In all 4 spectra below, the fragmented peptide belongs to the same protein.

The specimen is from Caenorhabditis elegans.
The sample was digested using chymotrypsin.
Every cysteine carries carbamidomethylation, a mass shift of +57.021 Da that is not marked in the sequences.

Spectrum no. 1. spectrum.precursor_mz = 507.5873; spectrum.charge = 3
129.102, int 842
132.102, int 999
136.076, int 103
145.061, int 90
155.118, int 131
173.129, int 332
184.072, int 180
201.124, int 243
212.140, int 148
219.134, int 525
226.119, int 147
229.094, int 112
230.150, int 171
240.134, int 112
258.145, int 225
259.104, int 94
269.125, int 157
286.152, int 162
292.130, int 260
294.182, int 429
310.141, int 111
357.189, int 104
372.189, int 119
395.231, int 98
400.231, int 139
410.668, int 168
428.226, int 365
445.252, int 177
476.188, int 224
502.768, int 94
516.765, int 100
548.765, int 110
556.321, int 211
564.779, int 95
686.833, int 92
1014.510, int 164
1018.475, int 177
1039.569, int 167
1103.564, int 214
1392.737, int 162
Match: ERAAKM(+15.99)NNSLGGGSL (99%)
What each peak is: 132.102 y1+, 219.134 y2+, 286.152 b2+, 357.189 b3+, 428.226 b4+, 556.321 b5+, 1018.475 b9+, 201.124 y2-H2O+, 258.145 y3-H2O+, 372.189 y5-H2O+, 269.125 b2-NH3+, 400.231 a4+, 259.104 internal-GGGS

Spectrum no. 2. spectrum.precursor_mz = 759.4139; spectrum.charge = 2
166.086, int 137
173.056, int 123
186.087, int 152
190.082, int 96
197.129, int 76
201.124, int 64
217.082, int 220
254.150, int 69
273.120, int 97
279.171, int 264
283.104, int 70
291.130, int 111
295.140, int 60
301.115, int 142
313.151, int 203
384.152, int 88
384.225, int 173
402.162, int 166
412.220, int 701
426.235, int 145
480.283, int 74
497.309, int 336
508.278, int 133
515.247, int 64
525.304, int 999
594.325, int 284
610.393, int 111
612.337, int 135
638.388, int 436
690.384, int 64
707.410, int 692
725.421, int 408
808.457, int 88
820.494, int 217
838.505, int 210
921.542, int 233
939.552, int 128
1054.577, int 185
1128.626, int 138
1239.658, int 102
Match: IPTNVISITDGQIF (98%)
What each peak is: 166.086 y1+, 279.171 y2+, 426.235 b4+, 525.304 b5+, 638.388 b6+, 725.421 b7+, 838.505 b8+, 939.552 b9+, 1054.577 b10+, 1239.658 b12+, 508.278 b5-NH3+, 707.410 b7-H2O+, 820.494 b8-H2O+, 921.542 b9-H2O+, 497.309 a5+, 610.393 a6+, 173.056 internal-DG, 186.087 internal-GQ, 201.124 internal-IS, 217.082 internal-TD, 295.140 internal-PTN-H2O, 301.115 internal-DGQ, 313.151 internal-PTN, 402.162 internal-TDGQ, 412.220 internal-PTNV, 612.337 internal-PTNVIS

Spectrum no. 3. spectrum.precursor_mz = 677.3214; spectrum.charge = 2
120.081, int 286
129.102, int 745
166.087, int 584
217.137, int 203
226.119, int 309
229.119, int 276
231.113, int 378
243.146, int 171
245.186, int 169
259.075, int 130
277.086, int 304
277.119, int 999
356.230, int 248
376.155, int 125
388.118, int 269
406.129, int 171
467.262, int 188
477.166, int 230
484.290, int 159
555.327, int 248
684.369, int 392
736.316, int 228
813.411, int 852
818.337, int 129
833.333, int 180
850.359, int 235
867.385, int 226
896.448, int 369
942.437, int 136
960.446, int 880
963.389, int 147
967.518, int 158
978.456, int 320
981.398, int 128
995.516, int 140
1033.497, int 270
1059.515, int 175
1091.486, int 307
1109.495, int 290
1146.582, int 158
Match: KNIQAEEM(+15.99)VEF (99%)
What each peak is: 166.087 y1+, 243.146 b2+, 356.230 b3+, 484.290 b4+, 555.327 b5+, 684.369 b6+, 813.411 b7+, 960.446 b8+, 1059.515 b9+, 277.119 y2-H2O+, 981.398 y8-NH3+, 226.119 b2-NH3+, 467.262 b4-NH3+, 896.448 b8-CH4SO+, 942.437 b8-H2O+, 995.516 b9-CH4SO+, 229.119 internal-VE, 259.075 internal-EM(+15.99)-H2O, 277.086 internal-EM(+15.99), 376.155 internal-EM(+15.99)V, 388.118 internal-EEM(+15.99)-H2O, 406.129 internal-EEM(+15.99), 477.166 internal-AEEM(+15.99), 120.081 Imm-F

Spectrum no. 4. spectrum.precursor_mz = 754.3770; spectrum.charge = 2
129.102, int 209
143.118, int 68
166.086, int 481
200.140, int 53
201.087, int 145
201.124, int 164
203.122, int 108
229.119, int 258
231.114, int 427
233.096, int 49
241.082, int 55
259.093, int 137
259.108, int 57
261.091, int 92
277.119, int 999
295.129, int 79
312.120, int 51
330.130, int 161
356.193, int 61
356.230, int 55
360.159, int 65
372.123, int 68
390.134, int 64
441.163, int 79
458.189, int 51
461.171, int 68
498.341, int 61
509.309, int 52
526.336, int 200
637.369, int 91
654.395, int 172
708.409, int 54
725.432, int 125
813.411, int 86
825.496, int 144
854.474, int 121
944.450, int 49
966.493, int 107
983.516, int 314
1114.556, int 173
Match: GLKNIQAEEMVEF (99%)
What each peak is: 166.086 y1+, 295.129 y2+, 526.336 b5+, 654.395 b6+, 725.432 b7+, 854.474 b8+, 983.516 b9+, 1114.556 b10+, 277.119 y2-H2O+, 509.309 b5-NH3+, 637.369 b6-NH3+, 708.409 b7-NH3+, 966.493 b9-NH3+, 143.118 a2+, 498.341 a5+, 201.087 internal-AE, 201.124 internal-VE-CO, 229.119 internal-VE, 233.096 internal-EM-CO, 241.082 internal-EE-H2O, 259.093 internal-EE, 261.091 internal-EM, 312.120 internal-AEE-H2O, 330.130 internal-AEE, 356.193 internal-NIQ, 356.230 internal-LKN, 360.159 internal-EMV, 372.123 internal-EEM-H2O, 390.134 internal-EEM, 458.189 internal-QAEE, 461.171 internal-AEEM

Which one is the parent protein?
ATP synthase subunit alpha, mitochondrial (atp-1, Q9XXK1).

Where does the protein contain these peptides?
GLKNIQAEEMVEF (71-83), KNIQAEEMVEF (73-83), ERAAKMNNSLGGGSL (335-349), IPTNVISITDGQIF (366-379).

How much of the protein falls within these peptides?
8% of the protein: 42 of 538 residues.